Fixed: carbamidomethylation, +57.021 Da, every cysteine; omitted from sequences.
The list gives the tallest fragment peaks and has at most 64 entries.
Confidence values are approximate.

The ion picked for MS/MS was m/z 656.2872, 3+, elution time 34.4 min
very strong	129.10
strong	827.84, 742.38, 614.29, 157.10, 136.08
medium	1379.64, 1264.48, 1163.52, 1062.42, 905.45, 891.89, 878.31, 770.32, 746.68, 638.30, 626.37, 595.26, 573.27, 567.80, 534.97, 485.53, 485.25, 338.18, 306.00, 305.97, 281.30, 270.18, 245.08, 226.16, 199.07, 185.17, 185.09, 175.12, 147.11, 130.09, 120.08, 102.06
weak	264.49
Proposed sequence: SPKDCTDEEYKEFYR [very high, 99%]
Mods: only the fixed ones
Error: -0.9 ppm
From protein: Heat shock protein 90 (Heat shock protein HtpG)(High temperature protein G) (htpG, Q18D10)
Organism: Clostridioides difficile
Observed mass: 1965.840 Da
Residues whose order the peaks leave open: S1-P2, C5-D7
Peak labels:
* 102.06 = E immonium
* 120.08 = F immonium
* 136.08 = Y immonium
* 157.10 = b3^2+
* 175.12 = y1
* 185.09 = b2
* 226.16 = int PK
* 245.08 = int DE
* 338.18 = y2
* 485.25 = y3
* 573.27 = y8-18^2+
* 614.29 = y4
* 742.38 = y5
* 770.32 = y11^2+
* 827.84 = y12^2+
* 891.89 = y13^2+
* 905.45 = y6
* 1062.42 = b9
* 1163.52 = y8

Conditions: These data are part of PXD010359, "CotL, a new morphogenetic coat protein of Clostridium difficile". Sample origin: Clostridioides difficile 630. Experimental condition: strain: 630; material: spores; extract: total spore proteins, urea 8 M. Digestion: trypsin. The measurements used Q Exactive HF as the mass spectrometer and HCD for fragmentation.